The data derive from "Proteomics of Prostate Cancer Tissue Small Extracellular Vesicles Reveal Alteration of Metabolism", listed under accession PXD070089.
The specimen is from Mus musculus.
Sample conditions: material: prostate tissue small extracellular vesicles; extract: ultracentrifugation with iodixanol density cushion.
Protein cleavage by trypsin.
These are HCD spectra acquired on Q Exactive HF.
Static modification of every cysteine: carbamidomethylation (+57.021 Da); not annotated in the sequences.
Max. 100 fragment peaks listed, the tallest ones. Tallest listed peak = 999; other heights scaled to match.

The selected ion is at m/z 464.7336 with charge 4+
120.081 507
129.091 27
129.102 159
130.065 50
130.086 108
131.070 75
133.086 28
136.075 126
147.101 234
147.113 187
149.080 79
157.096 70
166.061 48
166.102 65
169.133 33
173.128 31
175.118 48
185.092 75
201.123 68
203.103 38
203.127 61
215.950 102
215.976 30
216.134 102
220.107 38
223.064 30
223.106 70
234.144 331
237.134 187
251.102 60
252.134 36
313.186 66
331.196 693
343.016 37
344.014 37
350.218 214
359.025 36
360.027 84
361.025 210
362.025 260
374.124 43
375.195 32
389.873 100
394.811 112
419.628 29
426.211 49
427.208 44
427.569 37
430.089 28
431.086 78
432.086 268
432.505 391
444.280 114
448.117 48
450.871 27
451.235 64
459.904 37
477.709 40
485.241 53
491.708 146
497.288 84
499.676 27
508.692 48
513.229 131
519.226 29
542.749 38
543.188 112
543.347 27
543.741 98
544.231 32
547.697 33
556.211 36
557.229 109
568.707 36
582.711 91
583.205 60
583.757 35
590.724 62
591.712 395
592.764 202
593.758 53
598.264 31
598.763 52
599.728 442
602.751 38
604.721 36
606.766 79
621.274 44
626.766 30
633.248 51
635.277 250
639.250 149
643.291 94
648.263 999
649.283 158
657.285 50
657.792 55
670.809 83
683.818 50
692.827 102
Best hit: VHIFFQDGMVTVIPSK, carrying a calcium ion in place of two protons (+37.947 Da) at an undetermined site (highly likely, 90%)
Protein match: Mucin-2 (Fcgbpl1, E9PVG8); Species: Mus musculus; Observed mass: 1854.905 Da
Fragment matches: 331.196 -> y3, 120.081 -> immonium F, 234.144 -> y2, 350.218 -> b3, 237.134 -> b2, 147.113 -> y1, 129.102 -> y1-H2O, 491.708 -> b8++, 444.280 -> y4, 557.229 -> b9++, 130.086 -> y1-NH3, 216.134 -> y2-H2O, 497.288 -> b4, 606.766 -> b10++, 157.096 -> y3-H2O++, 313.186 -> y3-H2O, 166.102 -> y3++, 657.792 -> b11++ isotope, 657.285 -> b11++, 542.749 -> y10++, 598.264 -> y11-NH3++, 543.347 -> y5